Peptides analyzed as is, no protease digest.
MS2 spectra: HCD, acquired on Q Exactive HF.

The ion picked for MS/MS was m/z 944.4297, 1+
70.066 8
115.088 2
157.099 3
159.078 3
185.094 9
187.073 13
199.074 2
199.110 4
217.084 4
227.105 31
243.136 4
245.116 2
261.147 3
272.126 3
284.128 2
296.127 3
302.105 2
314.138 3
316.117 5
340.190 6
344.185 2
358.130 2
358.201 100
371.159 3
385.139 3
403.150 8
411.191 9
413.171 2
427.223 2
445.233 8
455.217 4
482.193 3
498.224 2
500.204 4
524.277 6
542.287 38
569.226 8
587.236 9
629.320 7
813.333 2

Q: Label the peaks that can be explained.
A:
- 261.15: y2 +EL
- 358.20: y3 +P
- 445.23: y4 +S
- 542.29: y5 +P
- 629.32: y6 +S
- 187.07: b2 +GE
- 316.12: b3 +E
- 403.15: b4 +S
- 500.20: b5 +P
- 587.24: b6 +S
- 813.33: b8 +PE
- 243.14: y2-H2O
- 340.19: y3-H2O
- 427.22: y4-H2O
- 524.28: y5-H2O
- 385.14: b4-H2O
- 482.19: b5-H2O
- 569.23: b6-H2O
- 159.08: a2
- 157.10: internal-SP-CO
- 185.09: internal-SP
- 199.07: internal-ES-H2O
- 199.11: internal-PE-CO
- 217.08: internal-ES
- 227.11: internal-PE
- 272.13: internal-SPS
- 296.13: internal-ESP-H2O
- 314.14: internal-ESP
- 411.19: internal-PSPE
- 70.07: imm. P

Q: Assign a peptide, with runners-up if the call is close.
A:
* GEESPSPEL [very strong]

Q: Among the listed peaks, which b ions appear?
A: b2, b3, b4, b5, b6 and b8.

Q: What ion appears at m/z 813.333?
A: Assignment for m/z 813.333: b8, i.e. the first 8 residues (GEESPSPE), charge 1+.